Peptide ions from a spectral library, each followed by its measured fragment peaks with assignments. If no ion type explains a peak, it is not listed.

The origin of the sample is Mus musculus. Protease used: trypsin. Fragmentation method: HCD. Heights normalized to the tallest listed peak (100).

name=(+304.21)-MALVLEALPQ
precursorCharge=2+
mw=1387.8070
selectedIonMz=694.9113
mz	Height	assignment
244.129	100	y2
719.445	37	b4
620.377	26	b3
147.077	21	y1
832.533	19	b5
1032.607	13	b7
961.577	11	b6
507.294	10	b2
Confidence in the match: 99%

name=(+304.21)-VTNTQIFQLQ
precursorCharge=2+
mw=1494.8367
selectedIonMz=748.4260
mz	Height	assignment
848.481	100	b5
120.081	58	Imm-F
961.564	57	b6
260.160	30	y2
147.076	29	y1
404.283	22	b1
619.376	21	b3
1108.631	21	b7
505.331	18	b2
305.215	18	cleaved tag
820.486	17	a5
720.420	15	b4
1236.692	14	b8
370.209	8	y3-H2O
830.468	8	b5-H2O
389.219	8	int QIF
933.569	7	a6
376.287	6	a1
Confidence in the match: 99%

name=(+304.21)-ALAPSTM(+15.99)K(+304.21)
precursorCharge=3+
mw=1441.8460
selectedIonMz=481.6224
mz	Height	assignment
560.372	100	b3
489.336	39	b2
451.320	29	y1
598.356	15	y2
376.252	15	b1
442.248	13	y5 2+
534.358	11	y2-CH4SO
786.436	8	y4
744.458	7	b5
699.404	7	y3
267.682	7	y2-CH4SO 2+
167.082	7	int PS-H2O
350.206	6	y3 2+
726.447	6	b5-H2O
722.438	6	y4-CH4SO
532.378	6	a3
157.097	5	int PS-CO
299.682	5	y2 2+
635.406	5	y3-CH4SO
185.092	4	int PS
305.214	4	cleaved tag
827.495	3	b6-H2O
318.206	3	y3-CH4SO 2+
433.243	3	y5-H2O 2+
348.257	3	a1
410.249	3	y5-CH4SO 2+
461.341	3	a2
768.425	2	y4-H2O
341.200	2	y3-H2O 2+
845.506	2	b6
460.290	2	parent-CH4SO 3+
249.090	2	int TM(+15.99)
716.463	1	a5
819.490	1	y5-CH4SO
883.489	1	y5
Confidence in the match: 99%

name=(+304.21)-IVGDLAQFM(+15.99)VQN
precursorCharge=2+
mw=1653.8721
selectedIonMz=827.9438
mz	Height	assignment
689.415	100	b4
1001.595	69	b7
802.499	62	b5
873.535	52	b6
243.109	50	y2-H2O
418.298	46	b1
120.081	43	Imm-F
244.093	37	y2-NH3
228.134	33	int VQ
261.119	25	y2
295.111	25	int FM(+15.99)
517.368	22	b2
219.116	20	int M(+15.99)V-CO
200.103	18	int AQ
1148.662	14	b8
1295.705	11	b9
390.304	11	a1
394.180	10	int FM(+15.99)V
305.215	9	cleaved tag
574.388	9	b3
423.170	8	int QFM(+15.99)
247.111	8	int M(+15.99)V
360.188	7	y3
375.170	6	int M(+15.99)VQ
343.161	6	y3-NH3
1231.699	6	b9-CH4SO
774.507	5	a5
507.223	5	y4
276.135	5	int QF
Confidence in the match: 99%

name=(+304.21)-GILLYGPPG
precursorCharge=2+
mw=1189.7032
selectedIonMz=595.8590
mz	Height	assignment
270.145	100	y3
701.488	90	b4
921.573	81	b6
588.404	61	b3
173.092	49	y2
864.551	35	b5
136.076	34	Imm-Y
475.320	27	b2
155.081	23	y2-H2O
327.166	16	y4
836.557	11	a5
362.236	9	b1
673.493	8	a4
447.325	8	a2
560.409	4	a3
252.135	4	y3-H2O
305.214	3	cleaved tag
195.113	3	int PP
221.092	2	int YG
490.230	2	y5
Confidence in the match: 85%
Competing matches: (+304.21)-GLLLYGPPG [10%]